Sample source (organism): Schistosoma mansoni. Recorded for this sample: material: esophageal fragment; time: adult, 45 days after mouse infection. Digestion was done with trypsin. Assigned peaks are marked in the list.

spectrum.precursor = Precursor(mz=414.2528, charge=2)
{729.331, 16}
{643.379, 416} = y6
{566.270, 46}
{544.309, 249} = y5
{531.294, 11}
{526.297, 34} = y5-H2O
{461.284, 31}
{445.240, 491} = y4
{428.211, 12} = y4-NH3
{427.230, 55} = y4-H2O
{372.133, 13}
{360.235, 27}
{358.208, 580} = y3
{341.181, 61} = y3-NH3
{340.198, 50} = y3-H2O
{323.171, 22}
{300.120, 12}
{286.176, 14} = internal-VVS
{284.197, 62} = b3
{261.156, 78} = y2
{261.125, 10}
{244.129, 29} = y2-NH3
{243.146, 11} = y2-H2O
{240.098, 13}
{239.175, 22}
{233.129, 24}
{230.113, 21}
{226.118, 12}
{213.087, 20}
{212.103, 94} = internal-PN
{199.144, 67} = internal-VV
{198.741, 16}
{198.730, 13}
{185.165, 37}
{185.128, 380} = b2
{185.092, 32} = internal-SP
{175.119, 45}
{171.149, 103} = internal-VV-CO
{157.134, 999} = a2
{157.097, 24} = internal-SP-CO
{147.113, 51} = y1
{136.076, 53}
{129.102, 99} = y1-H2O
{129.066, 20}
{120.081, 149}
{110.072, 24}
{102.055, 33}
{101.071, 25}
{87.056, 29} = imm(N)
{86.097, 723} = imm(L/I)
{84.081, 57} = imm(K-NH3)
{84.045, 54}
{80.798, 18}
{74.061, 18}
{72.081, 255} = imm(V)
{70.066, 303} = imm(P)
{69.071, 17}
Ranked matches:
* AIVVSPNK | firm, 99%
Molecular formula: C37H66N10O11
Monoisotopic mass: 826.4913 Da
Intensity explained: 87%
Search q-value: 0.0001
Neutral mass: 826.491 Da